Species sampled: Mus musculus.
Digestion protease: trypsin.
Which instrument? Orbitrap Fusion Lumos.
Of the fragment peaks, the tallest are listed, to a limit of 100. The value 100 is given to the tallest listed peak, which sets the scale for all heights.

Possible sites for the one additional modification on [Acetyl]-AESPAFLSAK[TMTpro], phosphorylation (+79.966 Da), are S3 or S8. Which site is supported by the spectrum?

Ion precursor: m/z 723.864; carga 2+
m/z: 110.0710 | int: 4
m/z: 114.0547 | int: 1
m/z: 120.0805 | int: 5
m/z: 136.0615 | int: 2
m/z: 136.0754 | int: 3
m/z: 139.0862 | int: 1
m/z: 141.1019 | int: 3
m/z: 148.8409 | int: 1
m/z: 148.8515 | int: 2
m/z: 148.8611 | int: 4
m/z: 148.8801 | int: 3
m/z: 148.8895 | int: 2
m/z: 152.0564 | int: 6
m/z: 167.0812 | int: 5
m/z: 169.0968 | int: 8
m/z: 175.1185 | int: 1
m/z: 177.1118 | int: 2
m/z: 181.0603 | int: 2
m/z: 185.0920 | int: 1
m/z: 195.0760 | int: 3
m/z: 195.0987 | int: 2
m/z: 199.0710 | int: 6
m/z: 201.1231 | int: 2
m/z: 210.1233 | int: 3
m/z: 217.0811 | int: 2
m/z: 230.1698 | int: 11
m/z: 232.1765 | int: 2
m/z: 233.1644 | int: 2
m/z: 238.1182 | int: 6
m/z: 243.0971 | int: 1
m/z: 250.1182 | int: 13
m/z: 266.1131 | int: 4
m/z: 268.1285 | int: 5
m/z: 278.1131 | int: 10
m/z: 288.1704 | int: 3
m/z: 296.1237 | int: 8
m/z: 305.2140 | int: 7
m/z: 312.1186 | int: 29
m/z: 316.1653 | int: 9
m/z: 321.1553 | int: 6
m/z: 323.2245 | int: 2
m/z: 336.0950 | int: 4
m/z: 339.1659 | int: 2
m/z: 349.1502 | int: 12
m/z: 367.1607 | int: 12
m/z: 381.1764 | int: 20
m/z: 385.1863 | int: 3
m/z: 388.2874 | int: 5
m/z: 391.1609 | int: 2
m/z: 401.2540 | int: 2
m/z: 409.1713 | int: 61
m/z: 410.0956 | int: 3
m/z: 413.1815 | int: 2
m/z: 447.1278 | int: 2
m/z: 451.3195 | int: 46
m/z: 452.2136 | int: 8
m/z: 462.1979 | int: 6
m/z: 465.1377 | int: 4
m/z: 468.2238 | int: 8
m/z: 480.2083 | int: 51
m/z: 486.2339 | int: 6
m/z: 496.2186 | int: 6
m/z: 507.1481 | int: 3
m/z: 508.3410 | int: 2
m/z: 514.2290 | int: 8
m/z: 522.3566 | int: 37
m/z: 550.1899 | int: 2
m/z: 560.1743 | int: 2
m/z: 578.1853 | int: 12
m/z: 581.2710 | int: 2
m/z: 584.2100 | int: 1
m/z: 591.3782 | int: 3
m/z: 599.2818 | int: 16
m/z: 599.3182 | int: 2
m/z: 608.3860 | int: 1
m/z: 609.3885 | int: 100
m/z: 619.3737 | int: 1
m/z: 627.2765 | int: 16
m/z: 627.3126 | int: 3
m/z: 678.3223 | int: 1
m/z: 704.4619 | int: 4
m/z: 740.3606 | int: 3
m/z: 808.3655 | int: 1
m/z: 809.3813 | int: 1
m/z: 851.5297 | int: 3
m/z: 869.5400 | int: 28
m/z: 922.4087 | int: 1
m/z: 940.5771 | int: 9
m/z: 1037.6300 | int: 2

Localized to S3: [Acetyl]-AES[Phospho]PAFLSAK[TMTpro]. S3, not S8, is consistent with b5 at 578.1853, y3 at 609.3885 and y5 at 869.5400.

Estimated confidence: 0.99
Fragment matches: 114.0547 is b1, 120.0805 is Imm-F, 141.1019 is int. PA-CO, 169.0968 is int. PA, 201.1231 is int. LS, 243.0971 is b2, 305.2140 is tag ion, 312.1186 is b3-H3PO4, 316.1653 is int. PAF, 336.0950 is int. S[Phospho]PA, 409.1713 is b4-H3PO4, 410.0956 is b3, 451.3195 is y1, 465.1377 is int. ES[Phospho]PA, 480.2083 is b5-H3PO4, 507.1481 is b4, 522.3566 is y2, 550.1899 is a5, 560.1743 is b5-H2O, 578.1853 is b5, 591.3782 is y3-H2O, 609.3885 is y3, 627.2765 is b6-H3PO4, 704.4619 is y4-H2O, 740.3606 is b7-H3PO4, 851.5297 is y5-H2O, 869.5400 is y5, 940.5771 is y6, 1037.6300 is y7